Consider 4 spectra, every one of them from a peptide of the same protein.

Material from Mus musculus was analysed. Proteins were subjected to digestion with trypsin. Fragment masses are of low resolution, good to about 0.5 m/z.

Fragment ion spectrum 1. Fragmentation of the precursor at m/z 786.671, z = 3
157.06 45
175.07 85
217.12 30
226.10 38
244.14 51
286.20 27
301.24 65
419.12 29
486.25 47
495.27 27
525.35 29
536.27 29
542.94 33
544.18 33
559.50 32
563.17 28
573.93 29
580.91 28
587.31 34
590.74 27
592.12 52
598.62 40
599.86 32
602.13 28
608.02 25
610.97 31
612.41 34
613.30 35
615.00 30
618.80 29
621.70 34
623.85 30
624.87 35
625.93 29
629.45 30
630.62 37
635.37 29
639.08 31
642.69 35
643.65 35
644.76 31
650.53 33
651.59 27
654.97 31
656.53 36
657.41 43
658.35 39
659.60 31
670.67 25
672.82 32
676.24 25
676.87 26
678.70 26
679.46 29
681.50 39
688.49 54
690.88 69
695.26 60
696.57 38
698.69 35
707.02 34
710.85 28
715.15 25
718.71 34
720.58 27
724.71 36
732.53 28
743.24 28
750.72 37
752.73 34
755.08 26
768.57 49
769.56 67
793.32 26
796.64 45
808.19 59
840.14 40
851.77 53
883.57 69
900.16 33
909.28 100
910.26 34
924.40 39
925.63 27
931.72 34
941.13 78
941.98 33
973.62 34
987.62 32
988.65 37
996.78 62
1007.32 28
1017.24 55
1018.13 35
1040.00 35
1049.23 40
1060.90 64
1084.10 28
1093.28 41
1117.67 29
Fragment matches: 988.65 y(8); 1117.67 y(9) +E; 623.85 y(10)^2+ +E; 688.49 y(11)^2+ +E; 752.73 y(12)^2+ +E; 796.64 y(13)^2+ +S; 840.14 y(14)^2+ +S; 883.57 y(15)^2+ +S; 941.13 y(16)^2+ +D; 670.67 y(17)^3+ +E; 1049.23 y(18)^2+ +S; 175.07 b(2) +SS; 615.00 y(10)-H2O^2+; 679.46 y(11)-H2O^2+; 676.87 b(13)-H2O^2+
Potential peptides: {"SSSSEDSSSEEEEGQRQPM[Oxidation]KK": "99%"}

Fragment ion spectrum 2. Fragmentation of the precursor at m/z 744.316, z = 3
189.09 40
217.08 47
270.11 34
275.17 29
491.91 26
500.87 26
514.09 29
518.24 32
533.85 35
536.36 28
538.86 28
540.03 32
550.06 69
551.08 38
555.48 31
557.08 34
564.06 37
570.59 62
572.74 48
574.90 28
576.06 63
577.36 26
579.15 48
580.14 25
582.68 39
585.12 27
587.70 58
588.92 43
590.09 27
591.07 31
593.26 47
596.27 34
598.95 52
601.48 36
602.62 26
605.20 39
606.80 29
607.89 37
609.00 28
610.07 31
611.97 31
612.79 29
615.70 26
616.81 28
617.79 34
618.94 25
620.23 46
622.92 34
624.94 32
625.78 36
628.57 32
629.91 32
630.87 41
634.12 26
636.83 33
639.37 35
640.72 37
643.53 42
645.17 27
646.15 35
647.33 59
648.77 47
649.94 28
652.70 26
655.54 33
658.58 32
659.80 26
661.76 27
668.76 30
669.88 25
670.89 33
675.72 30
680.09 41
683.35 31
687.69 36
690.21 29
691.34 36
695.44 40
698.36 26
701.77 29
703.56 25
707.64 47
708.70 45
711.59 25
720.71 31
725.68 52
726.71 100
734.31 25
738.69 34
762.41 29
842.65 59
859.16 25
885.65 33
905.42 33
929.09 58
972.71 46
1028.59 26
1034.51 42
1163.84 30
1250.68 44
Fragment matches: 275.17 y(2) +KK; 518.24 y(4) +DK; 647.33 y(5) +E; 905.42 y(7) +EE; 1034.51 y(8) +E; 1250.68 y(10) +SE; 625.78 y(10)^2+; 734.31 y(12)^2+ +ES; 885.65 y(15)^2+ +SSE; 929.09 y(16)^2+ +S; 972.71 y(17)^2+ +S; 616.81 y(10)-H2O^2+; 738.69 parent-H2O^3+
Potential peptides: {"ASESSSSEESSEEEEEDKKK": "99%"}

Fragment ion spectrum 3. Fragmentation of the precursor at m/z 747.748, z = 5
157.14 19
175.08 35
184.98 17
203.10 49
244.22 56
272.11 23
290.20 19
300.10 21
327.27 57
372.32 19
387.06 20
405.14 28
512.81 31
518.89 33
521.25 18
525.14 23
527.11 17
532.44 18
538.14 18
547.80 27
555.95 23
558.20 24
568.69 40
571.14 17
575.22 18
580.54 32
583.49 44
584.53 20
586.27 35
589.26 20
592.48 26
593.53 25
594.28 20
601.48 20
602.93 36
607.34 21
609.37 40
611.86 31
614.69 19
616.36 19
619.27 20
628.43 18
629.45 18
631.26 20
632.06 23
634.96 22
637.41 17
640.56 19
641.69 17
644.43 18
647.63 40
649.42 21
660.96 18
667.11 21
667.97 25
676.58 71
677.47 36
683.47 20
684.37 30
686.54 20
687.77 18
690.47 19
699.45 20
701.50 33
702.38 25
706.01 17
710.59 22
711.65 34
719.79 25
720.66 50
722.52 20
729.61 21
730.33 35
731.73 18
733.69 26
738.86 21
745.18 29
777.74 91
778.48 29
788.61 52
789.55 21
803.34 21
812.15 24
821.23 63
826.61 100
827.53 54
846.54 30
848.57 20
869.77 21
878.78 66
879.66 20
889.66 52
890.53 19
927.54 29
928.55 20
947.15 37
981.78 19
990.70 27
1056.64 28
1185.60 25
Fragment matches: 244.22 y(2) +PK; 372.32 y(3) +K; 601.48 y(5) +TQ; 729.61 y(6) +Q; 826.61 y(7) +P; 927.54 y(8) +T; 1056.64 y(9) +E; 1185.60 y(10) +E; 701.50 y(12)^2+ +SE; 745.18 y(13)^2+ +S; 788.61 y(14)^2+ +S; 889.66 y(16)^2+ +SD; 947.15 y(17)^2+ +D; 990.70 y(18)^2+ +S; 327.27 b(3) +AVR; 521.25 b(5) +PP; 592.48 b(6) +A; 720.66 b(7) +K; 848.57 b(8) +K; 525.14 b(10)^2+ +AE; 568.69 b(11)^2+ +S; 611.86 b(12)^2+ +S; 676.58 b(13)^2+ +E; 777.74 b(15)^2+ +SD; 821.23 b(16)^2+ +S; 878.78 b(17)^2+ +D; 586.27 b(17)^3+; 827.53 y(7) M+1; 928.55 y(8) M+1
Potential peptides: {"AVRPPAKKAESSESDSDSDSDSSSEEETPQTQKPK": "99%"}

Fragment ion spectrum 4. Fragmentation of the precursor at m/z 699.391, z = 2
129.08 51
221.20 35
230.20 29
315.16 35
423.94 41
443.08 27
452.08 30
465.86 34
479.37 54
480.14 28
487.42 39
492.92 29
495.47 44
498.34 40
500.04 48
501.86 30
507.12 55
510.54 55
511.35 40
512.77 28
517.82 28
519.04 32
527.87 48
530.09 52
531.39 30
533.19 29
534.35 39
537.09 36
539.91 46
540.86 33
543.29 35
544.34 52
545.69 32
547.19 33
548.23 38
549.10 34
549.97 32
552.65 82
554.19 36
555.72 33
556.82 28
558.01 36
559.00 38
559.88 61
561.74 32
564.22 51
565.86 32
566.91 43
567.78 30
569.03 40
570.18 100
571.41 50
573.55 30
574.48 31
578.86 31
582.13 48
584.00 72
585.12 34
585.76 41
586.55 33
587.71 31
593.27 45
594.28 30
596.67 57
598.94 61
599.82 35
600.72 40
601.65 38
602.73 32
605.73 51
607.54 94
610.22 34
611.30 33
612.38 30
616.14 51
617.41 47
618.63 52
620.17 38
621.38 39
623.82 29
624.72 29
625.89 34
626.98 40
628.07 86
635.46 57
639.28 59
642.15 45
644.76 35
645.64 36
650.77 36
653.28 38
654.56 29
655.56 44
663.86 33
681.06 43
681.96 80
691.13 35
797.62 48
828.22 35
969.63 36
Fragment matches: 315.16 y(3) +PAK; 570.18 y(6) +PGT; 969.63 y(10)
Potential peptides: {"AQTKAEAKPGTPAK": "99%"}

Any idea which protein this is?
Nucleolar and coiled-body phosphoprotein 1 (Nolc1, E9Q5C9).

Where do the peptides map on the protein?
ASESSSSEESSEEEEEDKKK (128-147), AVRPPAKKAESSESDSDSDSDSSSEEETPQTQKPK (161-195), AQTKAEAKPGTPAK (202-215), SSSSEDSSSEEEEGQRQPMKK (273-293).

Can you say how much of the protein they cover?
The covered part amounts to 90 of 702 residues (13%).